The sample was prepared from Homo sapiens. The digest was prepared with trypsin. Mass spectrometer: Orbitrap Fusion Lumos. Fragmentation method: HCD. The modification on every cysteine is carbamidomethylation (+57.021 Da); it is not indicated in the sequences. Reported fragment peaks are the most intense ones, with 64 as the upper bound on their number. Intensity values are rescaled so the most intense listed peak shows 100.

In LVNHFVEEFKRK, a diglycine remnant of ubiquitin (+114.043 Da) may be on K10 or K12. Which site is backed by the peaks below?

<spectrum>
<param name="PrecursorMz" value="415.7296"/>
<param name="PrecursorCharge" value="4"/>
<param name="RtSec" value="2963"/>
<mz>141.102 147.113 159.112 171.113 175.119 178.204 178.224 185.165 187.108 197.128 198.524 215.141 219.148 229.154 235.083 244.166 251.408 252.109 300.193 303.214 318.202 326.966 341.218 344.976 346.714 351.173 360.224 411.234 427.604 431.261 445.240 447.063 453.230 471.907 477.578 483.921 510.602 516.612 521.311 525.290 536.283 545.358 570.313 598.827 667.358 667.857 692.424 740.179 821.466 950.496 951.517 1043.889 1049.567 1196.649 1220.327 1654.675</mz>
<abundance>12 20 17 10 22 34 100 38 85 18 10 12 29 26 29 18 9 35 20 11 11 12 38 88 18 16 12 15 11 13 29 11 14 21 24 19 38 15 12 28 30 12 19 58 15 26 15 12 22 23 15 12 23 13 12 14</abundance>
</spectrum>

Putting the modification on K10 matches y1 at 147.113, y2 at 303.214 and b10^3 at 453.230; putting it on K12 does not. It sits on K10: LVNHFVEEFK[+114.0429]RK.

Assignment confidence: almost certain
Ions assigned: 147.113 = y1, 185.165 = a2, 303.214 = y2, 346.714 = y4^2, 411.234 = y5^2, 445.240 = y9^3, 453.230 = b10^3, 525.290 = y7^2, 545.358 = y3, 598.827 = y8^2, 667.358 = y9^2, 692.424 = y4, 821.466 = y5, 950.496 = y6, 1049.567 = y7, 1196.649 = y8